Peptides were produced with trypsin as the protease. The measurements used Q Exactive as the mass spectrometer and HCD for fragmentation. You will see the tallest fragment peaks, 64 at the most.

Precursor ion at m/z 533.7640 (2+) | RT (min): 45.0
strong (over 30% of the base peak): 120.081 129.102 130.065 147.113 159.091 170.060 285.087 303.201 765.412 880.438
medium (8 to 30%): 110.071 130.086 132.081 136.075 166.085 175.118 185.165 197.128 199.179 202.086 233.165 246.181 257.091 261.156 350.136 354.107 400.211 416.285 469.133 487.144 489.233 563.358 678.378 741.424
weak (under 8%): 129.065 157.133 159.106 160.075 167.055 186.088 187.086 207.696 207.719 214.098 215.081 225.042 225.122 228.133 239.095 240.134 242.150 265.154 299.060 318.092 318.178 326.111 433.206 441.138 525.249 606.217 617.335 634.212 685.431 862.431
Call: WDSDFLGVK (confidence 99%)
Modified residues: none; Monoisotopic mass: 1065.5131 Da; Precursor mass error: +0.3 ppm; Share of listed intensity explained: 46%; Bond coverage: 8 of 8; Observed mass: 1065.513 Da; Order taken from the database: none
Peaks accounted for: 120.081 (imm(F)), 129.102 (y1-H2O), 130.086 (y1-NH3), 147.113 (y1), 159.091 (imm(W)), 246.181 (y2), 303.201 (y3), 318.092 (internal DSD), 318.178 (internal FLG), 350.136 (internal SDF), 416.285 (y4), 433.206 (internal DFLG), 525.249 (precursor-NH3^2), 563.358 (y5), 678.378 (y6), 765.412 (y7), 862.431 (y8-H2O), 880.438 (y8)